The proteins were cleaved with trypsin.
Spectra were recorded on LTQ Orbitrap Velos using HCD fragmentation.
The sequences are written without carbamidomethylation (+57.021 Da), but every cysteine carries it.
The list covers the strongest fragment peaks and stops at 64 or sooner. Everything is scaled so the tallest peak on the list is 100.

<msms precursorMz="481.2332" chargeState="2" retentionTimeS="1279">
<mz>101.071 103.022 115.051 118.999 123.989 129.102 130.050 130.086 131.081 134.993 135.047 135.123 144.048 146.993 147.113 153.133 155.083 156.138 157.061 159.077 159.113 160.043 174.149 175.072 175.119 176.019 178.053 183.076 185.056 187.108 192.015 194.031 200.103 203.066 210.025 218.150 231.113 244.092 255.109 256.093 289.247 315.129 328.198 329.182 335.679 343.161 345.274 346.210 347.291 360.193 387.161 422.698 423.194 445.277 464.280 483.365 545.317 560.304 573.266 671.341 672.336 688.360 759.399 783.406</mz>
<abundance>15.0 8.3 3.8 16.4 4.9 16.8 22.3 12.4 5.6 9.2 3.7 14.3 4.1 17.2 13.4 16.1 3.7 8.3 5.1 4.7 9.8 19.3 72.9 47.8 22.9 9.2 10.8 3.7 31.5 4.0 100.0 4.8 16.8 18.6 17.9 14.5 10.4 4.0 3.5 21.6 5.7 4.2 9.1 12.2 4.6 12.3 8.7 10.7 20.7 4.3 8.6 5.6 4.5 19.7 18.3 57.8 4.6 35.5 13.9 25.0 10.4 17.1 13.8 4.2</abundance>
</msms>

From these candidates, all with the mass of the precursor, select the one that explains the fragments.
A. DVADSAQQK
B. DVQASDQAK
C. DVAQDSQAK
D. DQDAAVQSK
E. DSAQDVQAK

Candidate E: DSAQDVQAK. Matched b and y ions: 1 for A, 4 for B, 3 for C, 2 for D and 8 for E.

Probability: 99%
Peaks accounted for:
y1	147.113
y2	218.150
y3	346.210
y4	445.277
y5	560.304
y6	688.360
y7	759.399
b2	203.066
y1-H2O	129.102
y1-NH3	130.086
y3-H2O	328.198
y3-NH3	329.182
y6-NH3	671.341
y6-H2O++	335.679
b2-H2O	185.056
b3-H2O	256.093
a2	175.072
int. AQD	315.129
int. QDV	343.161
imm(Q)	101.071